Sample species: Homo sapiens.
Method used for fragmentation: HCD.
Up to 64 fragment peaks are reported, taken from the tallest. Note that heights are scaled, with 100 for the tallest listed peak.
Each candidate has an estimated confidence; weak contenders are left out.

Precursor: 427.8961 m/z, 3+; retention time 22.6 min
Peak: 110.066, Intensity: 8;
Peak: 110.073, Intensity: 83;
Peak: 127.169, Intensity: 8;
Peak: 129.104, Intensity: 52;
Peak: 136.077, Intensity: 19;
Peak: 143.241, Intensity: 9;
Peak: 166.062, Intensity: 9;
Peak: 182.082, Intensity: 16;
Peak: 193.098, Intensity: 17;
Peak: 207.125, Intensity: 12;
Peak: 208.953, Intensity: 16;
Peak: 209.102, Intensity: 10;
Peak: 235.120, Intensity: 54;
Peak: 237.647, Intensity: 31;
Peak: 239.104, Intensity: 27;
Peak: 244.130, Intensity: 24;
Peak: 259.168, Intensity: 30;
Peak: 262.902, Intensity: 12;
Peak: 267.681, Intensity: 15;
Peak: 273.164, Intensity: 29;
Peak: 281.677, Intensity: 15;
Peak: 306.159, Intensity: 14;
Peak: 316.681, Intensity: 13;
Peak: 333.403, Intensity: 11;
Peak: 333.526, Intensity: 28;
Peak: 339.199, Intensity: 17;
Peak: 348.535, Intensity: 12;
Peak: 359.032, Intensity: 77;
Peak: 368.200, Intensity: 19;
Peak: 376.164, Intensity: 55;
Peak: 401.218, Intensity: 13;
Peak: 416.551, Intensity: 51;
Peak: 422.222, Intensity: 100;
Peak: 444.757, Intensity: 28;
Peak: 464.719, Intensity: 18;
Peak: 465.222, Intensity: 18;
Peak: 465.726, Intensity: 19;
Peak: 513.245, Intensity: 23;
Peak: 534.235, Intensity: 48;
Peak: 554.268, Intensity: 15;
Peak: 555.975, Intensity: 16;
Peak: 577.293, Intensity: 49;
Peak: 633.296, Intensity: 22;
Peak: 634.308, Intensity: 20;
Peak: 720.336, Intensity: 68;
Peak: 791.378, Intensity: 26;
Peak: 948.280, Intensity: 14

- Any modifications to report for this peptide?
  The answer is no.

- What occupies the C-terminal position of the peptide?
  It is tyrosine (Y).

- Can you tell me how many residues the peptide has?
  The peptide has 12 residues.

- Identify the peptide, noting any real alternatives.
    KKPHASVGTHGY (99%)

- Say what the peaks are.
  y1+ (182.082), y2+ (239.104), y3+ (376.164), y5+ (534.235), y6+ (633.296), y7+ (720.336), y8+ (791.378), y9++ (464.719), y10++ (513.245), y11++ (577.293), b2++ (129.104), b5++ (281.677), b4-NH3++ (237.647), b5-NH3++ (273.164), b6-NH3++ (316.681), b9-H2O++ (444.757), parent-NH3+++ (422.222), int(PH-CO) (207.125), int(PH) (235.120), int(SVG) (244.130), int(PHA) (306.159), Imm-H (110.073), Imm-Y (136.077), y9++ 13C (465.222), y9++ 13C2 (465.726)

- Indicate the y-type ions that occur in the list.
  y1, y2, y3, y5, y6, y7, y8, y9, y10 and y11.

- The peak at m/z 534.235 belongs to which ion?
  m/z 534.235 is assigned as y5+, that is, the last 5 residues (GTHGY), charge 1+.